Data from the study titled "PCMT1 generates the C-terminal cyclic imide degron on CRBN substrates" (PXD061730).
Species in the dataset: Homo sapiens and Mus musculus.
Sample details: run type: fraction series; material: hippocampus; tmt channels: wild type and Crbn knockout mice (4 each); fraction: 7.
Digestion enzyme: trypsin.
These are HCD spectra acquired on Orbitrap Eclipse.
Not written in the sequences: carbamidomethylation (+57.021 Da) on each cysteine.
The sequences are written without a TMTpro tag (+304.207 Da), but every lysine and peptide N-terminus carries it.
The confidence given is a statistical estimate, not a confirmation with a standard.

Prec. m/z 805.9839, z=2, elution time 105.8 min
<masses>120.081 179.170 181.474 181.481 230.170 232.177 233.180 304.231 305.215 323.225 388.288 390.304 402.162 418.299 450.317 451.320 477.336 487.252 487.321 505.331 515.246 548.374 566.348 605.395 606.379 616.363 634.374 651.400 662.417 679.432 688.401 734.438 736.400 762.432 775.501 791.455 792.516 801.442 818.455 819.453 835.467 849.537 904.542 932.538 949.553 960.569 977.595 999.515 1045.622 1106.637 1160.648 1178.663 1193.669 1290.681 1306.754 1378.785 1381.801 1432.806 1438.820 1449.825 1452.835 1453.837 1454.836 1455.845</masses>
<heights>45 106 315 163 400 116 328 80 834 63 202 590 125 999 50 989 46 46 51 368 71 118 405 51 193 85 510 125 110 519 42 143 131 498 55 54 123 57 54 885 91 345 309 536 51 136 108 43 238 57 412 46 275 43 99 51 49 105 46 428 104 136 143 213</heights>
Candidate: LSEQGILDK
Probability: 99%
PTMs: only the fixed ones | Chemical formula: C59[13C]14H125N13[15N]4O22 | Precursor mass error: -0.2 ppm | Matched intensity: 70% | Bonds covered: 8 of 8 | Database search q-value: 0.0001 | Residues the ladder does not order: none
Fragment annotation:
b1 418.299
y1 451.320
b5 819.453
cleaved tag 305.215
a1 390.304
b6 932.538
y3 679.432
b3 634.374
b4 762.432
b8 1160.648
y2 566.348
b2 505.331
y5 849.537
a6 904.542
y8 1193.669
b7 1045.622
a3 606.379
a4 734.438
y6-NH3 960.569
internal SEQG 402.162
y4 792.516
y6 977.595
b3-H2O 616.363
b5-H2O 801.442
y7 1106.637
a5 791.455
b2-H2O 487.321
a2 477.336
Likely co-fragmented peptide: LCGTVLGGPK [z=2] - y2 548.374, y3 605.395, y4 662.417, b4 736.400, y5 775.501, b5 835.467